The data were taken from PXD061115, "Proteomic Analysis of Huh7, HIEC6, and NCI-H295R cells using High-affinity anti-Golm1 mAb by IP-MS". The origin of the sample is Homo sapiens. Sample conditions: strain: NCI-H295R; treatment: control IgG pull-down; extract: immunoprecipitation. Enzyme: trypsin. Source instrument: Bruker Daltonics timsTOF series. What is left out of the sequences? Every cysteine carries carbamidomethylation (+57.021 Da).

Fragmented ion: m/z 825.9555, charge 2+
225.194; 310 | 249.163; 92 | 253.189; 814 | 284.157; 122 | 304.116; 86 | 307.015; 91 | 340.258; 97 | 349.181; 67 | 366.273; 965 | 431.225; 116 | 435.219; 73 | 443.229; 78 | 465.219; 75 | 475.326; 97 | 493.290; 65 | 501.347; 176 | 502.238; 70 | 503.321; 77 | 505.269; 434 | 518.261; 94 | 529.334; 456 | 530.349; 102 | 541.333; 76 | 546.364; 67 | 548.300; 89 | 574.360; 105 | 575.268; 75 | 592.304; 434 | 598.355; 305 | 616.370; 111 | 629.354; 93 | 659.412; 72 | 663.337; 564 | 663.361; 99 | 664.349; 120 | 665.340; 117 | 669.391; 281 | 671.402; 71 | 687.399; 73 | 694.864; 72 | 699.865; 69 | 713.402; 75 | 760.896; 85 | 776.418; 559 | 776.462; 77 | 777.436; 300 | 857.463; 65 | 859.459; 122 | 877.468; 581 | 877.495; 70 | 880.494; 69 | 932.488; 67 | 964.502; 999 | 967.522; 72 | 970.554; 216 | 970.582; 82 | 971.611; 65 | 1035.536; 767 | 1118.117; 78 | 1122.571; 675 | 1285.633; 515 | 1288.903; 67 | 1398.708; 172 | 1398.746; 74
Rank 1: (+26)-LLIYSASTLASGVSSR
Probability correct: 85%
Alternative assignments: none
Modified residues: an acetaldehyde adduct on the N-terminus
Precursor error: -1.4 ppm
Explained intensity: 74%
Bonds covered: 11 of 15
Order not shown by the fragments: L1-L2, G12-V13, S14-R16
Fragment ions: 964.502 = y10+, 366.273 = b3+, 253.189 = b2+, 1035.536 = y11+, 1122.571 = y12+, 877.468 = y9+, 663.337 = y7+, 776.418 = y8+, 1285.633 = y13+, 529.334 = b4+, 505.269 = y5+, 592.304 = y6+, 225.194 = a2+, 598.355 = b5-H2O+, 669.391 = b6-H2O+, 970.554 = b9-H2O+, 1398.708 = y14+, 859.459 = y9-H2O+, 431.225 = y4-NH3+, 616.370 = b5+, 575.268 = y6-NH3+, 435.219 = int. IYSA, 687.399 = b6+, 659.412 = a6+, 699.865 = y14++, 349.181 = y3+, 857.463 = b8-H2O+